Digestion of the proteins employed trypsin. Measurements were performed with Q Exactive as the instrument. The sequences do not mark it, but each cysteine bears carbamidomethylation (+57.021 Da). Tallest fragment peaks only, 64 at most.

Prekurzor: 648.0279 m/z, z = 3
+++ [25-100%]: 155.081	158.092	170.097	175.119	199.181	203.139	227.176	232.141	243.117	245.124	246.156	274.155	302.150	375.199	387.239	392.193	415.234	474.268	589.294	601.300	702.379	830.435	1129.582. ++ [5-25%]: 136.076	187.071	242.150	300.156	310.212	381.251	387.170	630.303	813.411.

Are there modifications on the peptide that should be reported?
No, none to report.

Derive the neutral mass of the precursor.
Mass (neutral) 1941.062 Da, computed as (m/z − 1.00728) × 3.

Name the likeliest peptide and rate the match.
ILTAPGFLGEIQLDVEAR (near certain)

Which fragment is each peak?
| m/z | ion |
|---|---|
| 175.12 | y1 +R |
| 246.16 | y2 +A |
| 375.20 | y3 +E |
| 474.27 | y4 +V |
| 589.29 | y5 +D |
| 702.38 | y6 +L |
| 830.44 | y7 +Q |
| 1129.58 | y10 +GEI |
| 227.18 | b2 +IL |
| 158.09 | y1-17 |
| 813.41 | y7-17 |
| 310.21 | b3-18 |
| 381.25 | b4-18 |
| 199.18 | a2 |
| 155.08 | int(PG) |
| 187.07 | int(GE) |
| 242.15 | int(IQ) |
| 300.16 | int(LGE) |
| 302.15 | int(PGF) |
| 415.23 | int(PGFL) |
| 601.30 | int(PGFLGE) |

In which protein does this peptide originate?
C4a anaphylatoxin (LOC100059239, A0A9L0R7H5), residues 252 to 269.